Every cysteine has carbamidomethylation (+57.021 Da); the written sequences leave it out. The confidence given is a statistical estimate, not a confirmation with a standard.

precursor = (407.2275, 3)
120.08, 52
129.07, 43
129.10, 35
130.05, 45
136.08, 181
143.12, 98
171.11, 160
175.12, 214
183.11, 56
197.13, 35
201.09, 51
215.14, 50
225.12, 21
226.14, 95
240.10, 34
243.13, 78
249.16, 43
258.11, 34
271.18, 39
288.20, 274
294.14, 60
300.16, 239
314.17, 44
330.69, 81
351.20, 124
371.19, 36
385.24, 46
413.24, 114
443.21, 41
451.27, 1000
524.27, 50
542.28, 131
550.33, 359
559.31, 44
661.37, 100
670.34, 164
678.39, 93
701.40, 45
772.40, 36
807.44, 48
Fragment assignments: 136.08 (immonium Y); 143.12 (a2); 171.11 (b2); 175.12 (y1); 201.09 (internal AQ(deam)); 215.14 (internal Q(deam)L-CO); 226.14 (y3++); 240.10 (internal EQ-H2O); 243.13 (internal Q(deam)L); 258.11 (internal EQ); 271.18 (y2-NH3); 288.20 (y2); 300.16 (b3); 314.17 (internal AQ(deam)L); 371.19 (internal LEQ); 385.24 (a4); 413.24 (b4); 443.21 (internal AQ(deam)LE); 451.27 (y3); 524.27 (b5-H2O); 542.28 (b5); 550.33 (y4); 661.37 (y5-NH3); 670.34 (b6); 678.39 (y5); 807.44 (y6)
Candidate sequences:
- VAQ(deam)LEQVYIR | high
Calculated monoisotopic mass: 1218.6608 Da; Source protein: Small nuclear ribonucleoprotein Sm D3 (SNRPD3, P62318); Residues: 55-64

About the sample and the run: Taxon: Homo sapiens. The protease used was trypsin. Fragmentation: HCD.